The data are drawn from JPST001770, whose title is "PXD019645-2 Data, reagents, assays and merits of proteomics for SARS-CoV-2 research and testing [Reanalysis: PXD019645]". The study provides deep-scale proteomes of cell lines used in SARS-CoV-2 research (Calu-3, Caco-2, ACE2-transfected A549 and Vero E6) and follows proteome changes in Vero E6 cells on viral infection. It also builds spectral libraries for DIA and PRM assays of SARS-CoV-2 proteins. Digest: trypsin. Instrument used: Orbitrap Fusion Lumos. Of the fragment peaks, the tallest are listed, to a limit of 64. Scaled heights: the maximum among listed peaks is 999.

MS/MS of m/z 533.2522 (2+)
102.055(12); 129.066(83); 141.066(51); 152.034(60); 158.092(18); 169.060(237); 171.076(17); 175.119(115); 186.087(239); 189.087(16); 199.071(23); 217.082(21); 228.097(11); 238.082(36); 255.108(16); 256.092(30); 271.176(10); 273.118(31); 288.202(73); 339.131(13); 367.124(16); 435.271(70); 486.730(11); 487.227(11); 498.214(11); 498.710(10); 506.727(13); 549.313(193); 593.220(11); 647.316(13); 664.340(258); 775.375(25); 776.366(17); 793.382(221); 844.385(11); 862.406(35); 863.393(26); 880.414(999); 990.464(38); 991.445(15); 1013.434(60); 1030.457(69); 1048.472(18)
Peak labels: 175.12 (y1+) | 288.20 (y2+) | 435.27 (y3+) | 549.31 (y4+) | 664.34 (y5+) | 793.38 (y6+) | 880.41 (y7+) | 186.09 (b2+) | 273.12 (b3+) | 271.18 (y2-NH3+) | 647.32 (y5-NH3+) | 775.38 (y6-H2O+) | 862.41 (y7-H2O+) | 863.39 (y7-NH3+) | 990.46 (y8-H2O+) | 991.45 (y8-NH3+) | 169.06 (b2-NH3+) | 255.11 (b3-H2O+) | 256.09 (b3-NH3+) | 158.09 (a2+) | 189.09 (int. SE-CO) | 199.07 (int. SE-H2O) | 217.08 (int. SE) | 102.06 (E immonium)
Top hit: GQSEDNFLR
Match confidence: 0.99
Next best: none
Chemical formula: C44H68N14O17
Theoretical neutral mass: 1064.4887 Da
Mass error: +1.1 ppm
Share of listed intensity explained: 84%
Bonds covered: 7 of 8
Neutral mass: 1064.490 Da
Residues the ladder does not order: G1-Q2